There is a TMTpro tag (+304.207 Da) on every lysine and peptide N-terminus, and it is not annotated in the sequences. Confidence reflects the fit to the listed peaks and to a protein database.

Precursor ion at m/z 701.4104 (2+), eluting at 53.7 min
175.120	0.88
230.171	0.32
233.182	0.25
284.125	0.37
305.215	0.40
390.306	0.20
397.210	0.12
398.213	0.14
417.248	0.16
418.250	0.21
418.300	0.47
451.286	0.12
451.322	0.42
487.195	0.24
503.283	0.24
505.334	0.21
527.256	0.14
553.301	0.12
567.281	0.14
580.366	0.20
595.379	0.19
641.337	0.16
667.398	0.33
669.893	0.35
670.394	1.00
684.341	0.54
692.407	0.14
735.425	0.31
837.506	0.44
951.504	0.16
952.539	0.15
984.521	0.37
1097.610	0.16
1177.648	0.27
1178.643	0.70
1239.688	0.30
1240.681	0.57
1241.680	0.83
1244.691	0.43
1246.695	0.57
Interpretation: LSTESEK (confident, 98%)
PTMs: only the fixed ones
Theoretical neutral mass: 1400.8008 Da
Intensity explained: 24%
Bonds covered: 5 of 6
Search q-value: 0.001
Protein match: NADH dehydrogenase [ubiquinone] flavoprotein 3, mitochondrial (Ndufv3, Q8BK30)
Protein positions: 35-41
Organism: Mus musculus
Precursor neutral mass: 1400.806 Da
Residues whose order the peaks leave open: T3-E4
Ions assigned:
whole tag 305.215
a1 390.306
b1 418.300
y1 451.322
b2 505.334
y2 580.366
y3 667.398
p-H2O 2+ 692.407
b4 735.425
b6 951.504
y6 984.521

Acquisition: Sample organism: Mus musculus. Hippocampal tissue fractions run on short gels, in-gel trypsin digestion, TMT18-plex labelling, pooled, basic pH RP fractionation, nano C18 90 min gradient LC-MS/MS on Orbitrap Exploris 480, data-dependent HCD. Sample details: run type: fraction series; material: hippocampus; fraction: 40. The protease here was trypsin. How were the spectra acquired? On Orbitrap Exploris 480, using HCD.